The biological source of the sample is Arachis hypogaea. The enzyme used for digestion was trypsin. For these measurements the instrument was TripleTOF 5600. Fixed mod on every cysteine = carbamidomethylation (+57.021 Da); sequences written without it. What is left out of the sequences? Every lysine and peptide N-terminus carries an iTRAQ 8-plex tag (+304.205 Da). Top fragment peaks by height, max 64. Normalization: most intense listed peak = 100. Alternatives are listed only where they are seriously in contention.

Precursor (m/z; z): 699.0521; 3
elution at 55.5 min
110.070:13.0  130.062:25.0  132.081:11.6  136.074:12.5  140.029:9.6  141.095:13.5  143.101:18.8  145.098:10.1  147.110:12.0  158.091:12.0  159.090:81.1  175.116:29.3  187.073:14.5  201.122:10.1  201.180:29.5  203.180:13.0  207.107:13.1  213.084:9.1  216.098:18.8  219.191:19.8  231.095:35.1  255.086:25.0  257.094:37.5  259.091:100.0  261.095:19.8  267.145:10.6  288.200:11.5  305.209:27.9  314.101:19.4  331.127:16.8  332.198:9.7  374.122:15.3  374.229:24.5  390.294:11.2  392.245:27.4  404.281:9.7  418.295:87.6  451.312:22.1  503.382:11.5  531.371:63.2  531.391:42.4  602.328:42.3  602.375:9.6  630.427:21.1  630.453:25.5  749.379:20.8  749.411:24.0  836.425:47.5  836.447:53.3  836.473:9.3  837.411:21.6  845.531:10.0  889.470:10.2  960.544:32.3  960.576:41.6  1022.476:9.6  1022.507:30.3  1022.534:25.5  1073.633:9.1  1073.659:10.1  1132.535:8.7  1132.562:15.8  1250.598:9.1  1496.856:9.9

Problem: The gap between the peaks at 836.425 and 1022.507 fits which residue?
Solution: The spacing comes out at 186.082. That corresponds to tryptophan (W), residue mass 186.079.

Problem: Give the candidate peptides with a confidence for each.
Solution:
  LLVSQDLWSFGEQLR - 99%

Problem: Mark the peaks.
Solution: 175.116 [y1 +R]; 288.200 [y2 +L]; 602.328 [y5 +GEQ]; 836.425 [y7 +SF]; 1022.507 [y8 +W]; 1250.598 [y10 +DL]; 418.295 [b1 +L]; 531.371 [b2 +L]; 630.453 [b3 +V]; 845.531 [b5 +SQ]; 960.576 [b6 +D]; 1073.659 [b7 +L]; 158.091 [y1-NH3]; 503.382 [a2]; 331.127 [internal SQD]; 159.090 [immonium W]; 305.209 [cleaved tag]